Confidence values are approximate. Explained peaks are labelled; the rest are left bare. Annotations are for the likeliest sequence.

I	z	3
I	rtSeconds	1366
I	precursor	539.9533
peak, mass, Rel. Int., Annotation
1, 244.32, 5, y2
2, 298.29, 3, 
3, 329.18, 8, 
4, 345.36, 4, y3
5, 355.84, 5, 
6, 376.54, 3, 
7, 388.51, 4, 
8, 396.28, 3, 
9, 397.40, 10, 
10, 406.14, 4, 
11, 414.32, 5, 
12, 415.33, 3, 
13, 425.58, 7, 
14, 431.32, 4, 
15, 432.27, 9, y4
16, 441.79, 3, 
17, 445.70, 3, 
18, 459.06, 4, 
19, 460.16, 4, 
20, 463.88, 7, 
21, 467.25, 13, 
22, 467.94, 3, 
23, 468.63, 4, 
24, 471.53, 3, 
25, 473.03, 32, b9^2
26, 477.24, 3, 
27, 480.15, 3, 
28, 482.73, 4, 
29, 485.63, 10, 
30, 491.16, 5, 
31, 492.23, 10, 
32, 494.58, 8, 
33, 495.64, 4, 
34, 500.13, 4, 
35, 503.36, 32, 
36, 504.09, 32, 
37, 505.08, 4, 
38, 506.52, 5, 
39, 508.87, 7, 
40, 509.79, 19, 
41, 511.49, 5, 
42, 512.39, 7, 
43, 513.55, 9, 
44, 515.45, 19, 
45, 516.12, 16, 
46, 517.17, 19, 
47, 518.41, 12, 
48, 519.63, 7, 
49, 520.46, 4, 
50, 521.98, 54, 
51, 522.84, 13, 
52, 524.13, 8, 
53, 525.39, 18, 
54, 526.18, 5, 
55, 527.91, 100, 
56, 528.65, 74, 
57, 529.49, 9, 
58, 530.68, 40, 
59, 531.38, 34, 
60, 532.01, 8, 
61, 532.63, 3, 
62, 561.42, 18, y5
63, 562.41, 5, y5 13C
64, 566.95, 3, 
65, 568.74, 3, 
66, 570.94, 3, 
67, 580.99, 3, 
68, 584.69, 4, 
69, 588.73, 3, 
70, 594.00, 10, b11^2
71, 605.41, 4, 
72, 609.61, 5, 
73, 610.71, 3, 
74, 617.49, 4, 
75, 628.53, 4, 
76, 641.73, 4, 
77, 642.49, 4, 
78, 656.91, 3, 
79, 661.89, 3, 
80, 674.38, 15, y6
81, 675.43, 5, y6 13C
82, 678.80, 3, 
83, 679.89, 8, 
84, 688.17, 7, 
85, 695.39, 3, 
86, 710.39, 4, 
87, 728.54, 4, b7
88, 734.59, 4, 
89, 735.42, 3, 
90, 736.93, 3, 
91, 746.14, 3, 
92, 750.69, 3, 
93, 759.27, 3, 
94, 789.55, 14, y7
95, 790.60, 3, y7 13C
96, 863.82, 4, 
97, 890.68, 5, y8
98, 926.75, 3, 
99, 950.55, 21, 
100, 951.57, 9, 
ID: RKIEGGSTDIESTPK
Reliability: 99%
Molecular formula: C67H116N20O26
Protein: Histone chaperone ASF1 (ASF1, P32447)
Protein's organism: Saccharomyces cerevisiae
Observed mass: 1616.838 Da

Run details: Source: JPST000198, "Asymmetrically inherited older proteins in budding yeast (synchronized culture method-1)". Source species: Saccharomyces cerevisiae. Experimental condition: material: daughter cells; treatment: alpha-factor synchronization; time: one cell cycle after G1 release; fraction: fraction 11. Peptides were produced with trypsin as the protease. Acquisition was done on LTQ Orbitrap. Fragment masses are of low resolution, good to about 0.5 m/z.